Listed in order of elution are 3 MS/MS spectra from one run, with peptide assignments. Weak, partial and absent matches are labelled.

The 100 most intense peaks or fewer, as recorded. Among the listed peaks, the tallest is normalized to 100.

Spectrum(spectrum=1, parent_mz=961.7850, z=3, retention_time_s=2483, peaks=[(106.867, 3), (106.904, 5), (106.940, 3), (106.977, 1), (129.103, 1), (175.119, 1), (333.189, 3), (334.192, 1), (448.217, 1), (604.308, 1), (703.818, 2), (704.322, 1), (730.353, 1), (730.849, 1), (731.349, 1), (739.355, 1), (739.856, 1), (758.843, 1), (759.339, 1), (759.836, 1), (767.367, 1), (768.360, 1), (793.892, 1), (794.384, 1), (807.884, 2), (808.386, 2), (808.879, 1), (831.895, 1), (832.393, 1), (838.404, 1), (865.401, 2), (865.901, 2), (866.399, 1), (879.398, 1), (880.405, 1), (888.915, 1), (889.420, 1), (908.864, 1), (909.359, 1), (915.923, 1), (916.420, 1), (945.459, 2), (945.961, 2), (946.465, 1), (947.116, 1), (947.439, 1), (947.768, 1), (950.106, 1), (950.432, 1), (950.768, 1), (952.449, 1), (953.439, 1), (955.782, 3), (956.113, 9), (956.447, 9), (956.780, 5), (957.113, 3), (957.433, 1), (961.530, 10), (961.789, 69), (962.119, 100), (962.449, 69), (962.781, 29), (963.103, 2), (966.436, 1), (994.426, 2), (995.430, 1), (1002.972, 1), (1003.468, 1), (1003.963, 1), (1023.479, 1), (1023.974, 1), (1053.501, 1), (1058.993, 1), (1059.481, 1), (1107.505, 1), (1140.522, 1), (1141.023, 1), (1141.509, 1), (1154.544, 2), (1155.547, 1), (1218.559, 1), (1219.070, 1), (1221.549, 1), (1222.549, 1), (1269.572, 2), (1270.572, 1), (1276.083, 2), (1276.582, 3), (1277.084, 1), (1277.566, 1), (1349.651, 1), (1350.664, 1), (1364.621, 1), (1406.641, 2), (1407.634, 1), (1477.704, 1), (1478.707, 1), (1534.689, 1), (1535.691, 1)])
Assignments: none
Peptide: unidentified

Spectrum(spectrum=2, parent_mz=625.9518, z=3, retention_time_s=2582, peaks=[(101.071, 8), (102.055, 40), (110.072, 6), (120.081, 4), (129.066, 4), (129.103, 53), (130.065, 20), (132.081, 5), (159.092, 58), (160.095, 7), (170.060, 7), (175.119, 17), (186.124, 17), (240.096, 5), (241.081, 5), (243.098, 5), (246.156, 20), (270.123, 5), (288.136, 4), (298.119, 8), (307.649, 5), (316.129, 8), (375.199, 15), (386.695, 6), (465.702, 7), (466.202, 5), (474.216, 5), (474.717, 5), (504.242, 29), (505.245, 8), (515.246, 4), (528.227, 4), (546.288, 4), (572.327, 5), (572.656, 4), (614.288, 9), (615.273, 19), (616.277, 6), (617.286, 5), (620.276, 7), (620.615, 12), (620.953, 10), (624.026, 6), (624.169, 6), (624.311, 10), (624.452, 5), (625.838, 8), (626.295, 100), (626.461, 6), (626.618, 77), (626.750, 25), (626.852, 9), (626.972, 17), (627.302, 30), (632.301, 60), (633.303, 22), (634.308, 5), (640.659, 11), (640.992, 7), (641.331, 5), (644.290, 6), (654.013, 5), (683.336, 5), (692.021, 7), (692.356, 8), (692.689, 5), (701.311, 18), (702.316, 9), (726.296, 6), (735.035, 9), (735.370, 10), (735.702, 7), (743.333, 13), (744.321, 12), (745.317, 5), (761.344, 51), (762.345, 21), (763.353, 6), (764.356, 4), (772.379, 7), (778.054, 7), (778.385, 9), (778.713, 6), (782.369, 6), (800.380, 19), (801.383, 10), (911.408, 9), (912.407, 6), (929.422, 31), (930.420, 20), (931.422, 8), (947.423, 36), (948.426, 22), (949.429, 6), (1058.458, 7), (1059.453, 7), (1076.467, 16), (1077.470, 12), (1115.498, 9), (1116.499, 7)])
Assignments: 101.071 [immonium Q], 102.055 [immonium E], 159.092 [immonium W], 160.095 [immonium W 13C], 175.119 [y1], 186.124 [b2], 243.098 [int. P[+15.9949]E], 246.156 [y2], 288.136 [int. EW-28], 298.119 [int. EW-18], 307.649 [y5-18^2], 316.129 [int. EW], 375.199 [y3], 465.702 [y7-17^2], 466.202 [y7-17^2 13C], 474.216 [y7^2], 474.717 [y7^2 13C], 504.242 [y4], 505.245 [y4 13C], 515.246 [b5], 528.227 [int. P[+15.9949]EEGV], 614.288 [y5-18], 615.273 [y5-17], 616.277 [y5-17 13C], 617.286 [y5-17 13C2], 620.276 [precursor-17^3], 620.615 [precursor-17^3 13C], 620.953 [precursor-17^3 13C2], 632.301 [y5], 633.303 [y5 13C], 634.308 [y5 13C2], 644.290 [b6], 701.311 [b7], 702.316 [b7 13C], 743.333 [y6-18], 744.321 [y6-17], 761.344 [y6], 762.345 [y6 13C], 763.353 [y6 13C2], 764.356 [y6 13C3], 782.369 [b8-18], 800.380 [b8], 801.383 [b8 13C], 911.408 [b9-18], 912.407 [b9-18 13C], 929.422 [b9], 930.420 [b9 13C], 931.422 [b9 13C2], 947.423 [y7], 948.426 [y7 13C], 949.429 [y7 13C2], 1058.458 [y8-18], 1059.453 [y8-18 13C], 1076.467 [y8], 1077.470 [y8 13C], 1115.498 [b10], 1116.499 [b10 13C]
Peptide: GKSP[+15.9949]EEGVEWEQEEAR
Match confidence: moderate, 75%

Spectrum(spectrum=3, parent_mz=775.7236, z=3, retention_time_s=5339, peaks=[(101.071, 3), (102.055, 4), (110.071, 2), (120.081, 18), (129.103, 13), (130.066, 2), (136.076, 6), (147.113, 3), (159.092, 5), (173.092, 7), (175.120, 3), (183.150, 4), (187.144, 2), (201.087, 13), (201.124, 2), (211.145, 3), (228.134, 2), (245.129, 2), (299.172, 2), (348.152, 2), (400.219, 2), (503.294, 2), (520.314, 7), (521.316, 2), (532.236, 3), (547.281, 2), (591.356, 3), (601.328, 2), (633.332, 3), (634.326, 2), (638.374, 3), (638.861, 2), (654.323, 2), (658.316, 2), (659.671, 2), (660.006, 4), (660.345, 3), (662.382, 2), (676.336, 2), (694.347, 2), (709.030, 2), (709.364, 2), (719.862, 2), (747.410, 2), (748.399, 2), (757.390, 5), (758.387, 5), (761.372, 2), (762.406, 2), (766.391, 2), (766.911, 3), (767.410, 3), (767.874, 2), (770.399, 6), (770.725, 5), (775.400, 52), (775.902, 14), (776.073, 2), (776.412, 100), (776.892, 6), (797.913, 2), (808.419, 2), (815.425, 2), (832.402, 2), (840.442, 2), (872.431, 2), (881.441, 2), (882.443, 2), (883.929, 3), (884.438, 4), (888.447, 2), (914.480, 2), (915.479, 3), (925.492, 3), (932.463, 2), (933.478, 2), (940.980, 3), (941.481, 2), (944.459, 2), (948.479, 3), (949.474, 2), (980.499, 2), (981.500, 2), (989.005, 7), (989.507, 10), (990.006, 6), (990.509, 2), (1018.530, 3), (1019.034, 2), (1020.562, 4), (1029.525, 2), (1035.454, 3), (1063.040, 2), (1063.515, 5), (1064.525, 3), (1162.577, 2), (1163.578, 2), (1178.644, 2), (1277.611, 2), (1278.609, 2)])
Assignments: 102.055 [immonium E], 120.081 [immonium F], 129.103 [y1-18], 136.076 [immonium Y], 147.113 [y1], 173.092 [a2], 201.087 [b2], 348.152 [b3], 503.294 [y4-17], 520.314 [y4], 521.316 [y4 13C], 591.356 [y5], 659.671 [y18^3], 660.006 [y18^3 13C], 660.345 [y18^3 13C2], 662.382 [y6], 883.929 [y16^2], 884.438 [y16^2 13C], 948.479 [b8], 949.474 [b8 13C], 989.005 [y18^2], 989.507 [y18^2 13C], 990.006 [y18^2 13C2], 990.509 [y18^2 13C3], 1029.525 [b9-18], 1063.515 [y10], 1064.525 [y10 13C], 1162.577 [b10], 1163.578 [b10 13C], 1277.611 [y12], 1278.609 [y12 13C]
Peptide: AEFPIFDKVDVN[+0.9840]GDNAAPLYK with an M+1 precursor
Match confidence: strong, 90%
Modified residues: deamidation on N12; Calculated monoisotopic mass: 2323.1372 Da; Residues the ladder does not order: A1-E2, P4-I5, F6-K8, N12-N15, P18-Y20

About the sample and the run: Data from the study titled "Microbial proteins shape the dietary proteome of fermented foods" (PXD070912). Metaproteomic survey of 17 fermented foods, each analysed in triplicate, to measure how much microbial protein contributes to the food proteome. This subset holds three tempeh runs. Conditions of this sample: material: tempeh; extract: SDS lysate, S-Trap tryptic peptides. The enzyme used for digestion was trypsin. MS/MS on Orbitrap Exploris 480, fragmentation by HCD.